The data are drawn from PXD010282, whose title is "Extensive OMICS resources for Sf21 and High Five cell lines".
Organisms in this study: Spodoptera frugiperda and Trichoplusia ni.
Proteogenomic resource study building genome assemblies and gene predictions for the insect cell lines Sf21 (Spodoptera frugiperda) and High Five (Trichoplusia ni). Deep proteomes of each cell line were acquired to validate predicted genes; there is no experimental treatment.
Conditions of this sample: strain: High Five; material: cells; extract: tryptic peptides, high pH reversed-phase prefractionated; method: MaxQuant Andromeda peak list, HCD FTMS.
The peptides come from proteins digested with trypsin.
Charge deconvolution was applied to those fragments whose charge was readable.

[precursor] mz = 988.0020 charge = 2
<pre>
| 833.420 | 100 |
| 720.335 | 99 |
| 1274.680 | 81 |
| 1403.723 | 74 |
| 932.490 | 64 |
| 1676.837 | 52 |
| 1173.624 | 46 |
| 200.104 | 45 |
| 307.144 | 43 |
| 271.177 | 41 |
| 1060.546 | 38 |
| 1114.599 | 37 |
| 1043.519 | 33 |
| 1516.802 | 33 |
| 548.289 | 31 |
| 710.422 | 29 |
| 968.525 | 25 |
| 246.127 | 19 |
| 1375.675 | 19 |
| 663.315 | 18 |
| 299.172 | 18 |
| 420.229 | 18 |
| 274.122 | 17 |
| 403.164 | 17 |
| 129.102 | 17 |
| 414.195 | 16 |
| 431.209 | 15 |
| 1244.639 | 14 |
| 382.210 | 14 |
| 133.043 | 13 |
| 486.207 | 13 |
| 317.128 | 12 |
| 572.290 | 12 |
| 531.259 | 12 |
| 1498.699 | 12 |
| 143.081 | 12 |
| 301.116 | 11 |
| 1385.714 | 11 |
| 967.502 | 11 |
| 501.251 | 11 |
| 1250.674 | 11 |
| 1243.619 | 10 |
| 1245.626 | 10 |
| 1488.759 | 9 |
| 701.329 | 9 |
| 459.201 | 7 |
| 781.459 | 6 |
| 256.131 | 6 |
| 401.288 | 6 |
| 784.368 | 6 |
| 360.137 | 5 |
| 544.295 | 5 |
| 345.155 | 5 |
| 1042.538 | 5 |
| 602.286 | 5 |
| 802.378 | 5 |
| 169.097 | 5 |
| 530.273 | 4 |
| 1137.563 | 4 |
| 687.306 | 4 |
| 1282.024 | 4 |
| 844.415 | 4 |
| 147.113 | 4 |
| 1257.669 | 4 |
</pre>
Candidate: AAGVC[Carbamidomethyl]LETLQVLGDQLC[Carbamidomethyl]K
Reliability: 0.99
Close rivals: none close
Modified residues: carbamidomethylation on C5 and carbamidomethylation on C17
Elemental formula: C83H143N23O28S2
Calculated mass: 1973.9914 Da
Error: -1.0 ppm
Source protein: Eukaryotic translation initiation factor 2D (LOC113502877, A0A7E5WI95)
Residues: 162-179
Species: Trichoplusia ni
Fragment ions: y1-H2O 129.102, imm. C(cam) 133.043, b2 143.081, y1 147.113, b3 200.104, C[Carbamidomethyl]L-CO internal 246.127, a4 271.177, C[Carbamidomethyl]L internal 274.122, b4 299.172, GDQ internal 301.116, y2 307.144, GVC[Carbamidomethyl] internal 317.128, C[Carbamidomethyl]LE internal 403.164, y3 420.229, a5 431.209, b5 459.201, y4-H2O 530.273, y4-NH3 531.259, a6 544.295, y4 548.289, b6 572.290, y5 663.315, b7 701.329, y6 720.335, b8-H2O 784.368, b8 802.378, y7 833.420, y8 932.490, y9-H2O 1042.538, b10 1043.519, y9 1060.546, y10 1173.624, y11 1274.680, y12-H2O 1385.714, y12 1403.723, y13 1516.802, y14 1676.837